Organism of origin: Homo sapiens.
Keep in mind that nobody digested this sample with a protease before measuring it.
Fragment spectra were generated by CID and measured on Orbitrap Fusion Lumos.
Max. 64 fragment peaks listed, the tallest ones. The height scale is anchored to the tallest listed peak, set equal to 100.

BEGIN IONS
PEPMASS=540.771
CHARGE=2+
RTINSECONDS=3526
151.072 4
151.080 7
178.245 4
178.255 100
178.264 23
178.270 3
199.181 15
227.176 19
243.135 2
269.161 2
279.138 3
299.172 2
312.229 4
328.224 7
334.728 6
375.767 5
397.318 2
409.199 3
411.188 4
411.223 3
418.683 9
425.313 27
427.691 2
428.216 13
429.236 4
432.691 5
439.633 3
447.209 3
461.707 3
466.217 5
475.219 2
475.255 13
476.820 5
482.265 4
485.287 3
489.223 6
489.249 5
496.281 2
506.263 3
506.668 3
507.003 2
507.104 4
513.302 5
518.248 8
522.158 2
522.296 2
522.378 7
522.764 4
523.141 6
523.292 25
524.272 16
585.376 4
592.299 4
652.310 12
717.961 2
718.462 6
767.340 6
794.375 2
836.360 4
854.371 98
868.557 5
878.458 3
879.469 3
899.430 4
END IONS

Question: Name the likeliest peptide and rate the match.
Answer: LLSDYGYHL 99%

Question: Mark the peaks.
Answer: 269.161 (y2), 489.249 (y4), 652.310 (y5), 767.340 (y6), 854.371 (y7), 427.691 (y7++), 227.176 (b2), 429.236 (b4), 592.299 (b5), 475.219 (b8++), 836.360 (y7-H2O), 418.683 (y7-H2O++), 411.223 (b4-H2O), 794.375 (b7-H2O), 466.217 (b8-H2O++), 199.181 (a2)

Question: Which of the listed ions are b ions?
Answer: b2, b4, b5 and b8.

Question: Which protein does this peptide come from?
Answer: DNA-directed RNA polymerase II subunit RPB2 (POLR2B, P30876), residues 1014 to 1022.